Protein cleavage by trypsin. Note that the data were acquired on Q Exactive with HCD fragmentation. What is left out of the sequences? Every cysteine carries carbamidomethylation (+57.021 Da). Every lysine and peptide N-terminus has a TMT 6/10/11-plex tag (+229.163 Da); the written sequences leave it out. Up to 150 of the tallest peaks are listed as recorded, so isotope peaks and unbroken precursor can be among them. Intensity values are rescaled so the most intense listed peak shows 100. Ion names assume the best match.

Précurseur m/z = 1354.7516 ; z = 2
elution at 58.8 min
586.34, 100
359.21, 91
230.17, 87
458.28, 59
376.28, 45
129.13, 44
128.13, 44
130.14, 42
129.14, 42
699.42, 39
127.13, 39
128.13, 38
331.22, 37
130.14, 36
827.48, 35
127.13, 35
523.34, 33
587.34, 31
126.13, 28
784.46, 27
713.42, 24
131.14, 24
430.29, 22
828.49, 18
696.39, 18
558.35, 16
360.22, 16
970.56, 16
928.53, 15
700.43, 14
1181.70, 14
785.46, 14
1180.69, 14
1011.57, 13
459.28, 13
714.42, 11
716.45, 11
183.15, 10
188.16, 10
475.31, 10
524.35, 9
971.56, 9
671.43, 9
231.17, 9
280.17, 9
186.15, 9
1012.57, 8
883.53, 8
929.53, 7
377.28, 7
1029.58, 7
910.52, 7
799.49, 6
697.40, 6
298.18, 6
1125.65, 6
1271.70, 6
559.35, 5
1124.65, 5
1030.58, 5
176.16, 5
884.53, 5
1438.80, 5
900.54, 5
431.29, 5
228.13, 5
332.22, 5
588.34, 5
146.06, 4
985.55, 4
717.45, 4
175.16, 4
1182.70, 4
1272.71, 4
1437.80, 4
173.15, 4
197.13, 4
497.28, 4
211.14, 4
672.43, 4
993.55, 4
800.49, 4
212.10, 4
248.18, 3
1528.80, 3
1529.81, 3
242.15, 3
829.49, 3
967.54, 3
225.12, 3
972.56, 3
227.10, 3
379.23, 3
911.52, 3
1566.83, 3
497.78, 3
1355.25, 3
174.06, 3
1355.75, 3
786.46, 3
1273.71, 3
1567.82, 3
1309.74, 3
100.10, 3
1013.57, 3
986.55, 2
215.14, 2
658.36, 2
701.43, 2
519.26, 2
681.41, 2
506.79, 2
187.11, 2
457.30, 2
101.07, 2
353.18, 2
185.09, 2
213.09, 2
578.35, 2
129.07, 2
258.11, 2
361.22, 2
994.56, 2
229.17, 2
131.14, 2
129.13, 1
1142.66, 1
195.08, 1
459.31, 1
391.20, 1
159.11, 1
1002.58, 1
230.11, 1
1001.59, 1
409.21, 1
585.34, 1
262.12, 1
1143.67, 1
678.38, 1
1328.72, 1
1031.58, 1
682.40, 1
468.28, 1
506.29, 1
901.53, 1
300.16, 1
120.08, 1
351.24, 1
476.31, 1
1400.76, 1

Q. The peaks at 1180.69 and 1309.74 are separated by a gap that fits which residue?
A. Peak-to-peak difference 129.05; matches glutamate (E), residue mass 129.04.

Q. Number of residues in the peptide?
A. Its length is 20 residues.

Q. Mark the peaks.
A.
ion	m/z
y1 +K	376.28
y2 +F	523.34
y3 +W[+3.9949]	713.42
y4 +A	784.46
y5 +V	883.53
y6 +S	970.56
y8 +PI	1180.69
y9 +E	1309.74
y11 +GA	1437.80
y12 +E	1566.83
b1 +E	359.21
b2 +V	458.28
b3 +Q	586.34
b4 +L	699.42
b5 +Q	827.48
b6 +T	928.53
b7 +T	1029.58
b8 +I	1142.66
b9 +E	1271.70
b10 +G	1328.72
b12 +AE	1528.80
y3-NH3	696.39
b4-H2O	681.41
b4-NH3	682.40
b6-H2O	910.52
b7-H2O	1011.57
b8-H2O	1124.65
a1	331.22
a2	430.29
a3	558.35
a4	671.43
a5	799.49
a6	900.54
a7	1001.59
internal GA	129.07
internal SV-CO	159.11
internal PI-CO	183.15
internal SV	187.11
internal TI-H2O	197.13
internal PI	211.14
internal QT-H2O	212.10
internal TI	215.14
internal EP	227.10
internal VQ	228.13
internal QT	230.11
internal QL	242.15
internal EGA	258.11
internal AW[+3.9949]	262.12
internal PIS-H2O	280.17
internal PIS	298.18
internal IEG	300.16
internal PISVA	468.28
internal PISVAW[+3.9949]	658.36
Imm-Q	101.07
Imm-F	120.08
whole tag	230.17
reporter	126.13
reporter	127.13
reporter	127.13
reporter	128.13
reporter	128.13
reporter	129.13
reporter	129.13
reporter	129.14
reporter	130.14
reporter	130.14
reporter	131.14
reporter	131.14
whole tag isotope	231.17
a1 isotope	332.22
b1 isotope	360.22
b1 2nd isotope	361.22
y1 isotope	377.28
a2 isotope	431.29
b2 isotope	459.28
y2 isotope	524.35
a3 isotope	559.35
b3 isotope	587.34
b3 2nd isotope	588.34
a4 isotope	672.43
y3-NH3 isotope	697.40
b4 isotope	700.43
b4 2nd isotope	701.43
y3 isotope	714.42
y4 isotope	785.46
y4 2nd isotope	786.46
a5 isotope	800.49
b5 isotope	828.49
b5 2nd isotope	829.49
y5 isotope	884.53
a6 isotope	901.53
b6-H2O isotope	911.52
b6 isotope	929.53
y6 isotope	971.56
y6 2nd isotope	972.56
a7 isotope	1002.58
b7-H2O isotope	1012.57
b7-H2O 2nd isotope	1013.57
b7 isotope	1030.58
b7 2nd isotope	1031.58
b8-H2O isotope	1125.65
b8 isotope	1143.67
y8 isotope	1181.70
y8 2nd isotope	1182.70
b9 isotope	1272.71
b9 2nd isotope	1273.71
y11 isotope	1438.80
b12 isotope	1529.81
y12 isotope	1567.82

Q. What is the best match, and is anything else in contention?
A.
* EVQLQTTIEGAEPISVAW[+3.9949]FK - 90%

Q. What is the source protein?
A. Titin (Ttn, A2ASS6), residues 8396 to 8415.

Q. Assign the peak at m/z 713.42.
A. m/z 713.42 is labelled y3, which refers to the last 3 residues (WFK), charge 1+.

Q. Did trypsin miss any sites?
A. None were missed.

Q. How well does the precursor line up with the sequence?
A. The m/z should be 1354.7492 in theory, so the error is +1.8 ppm.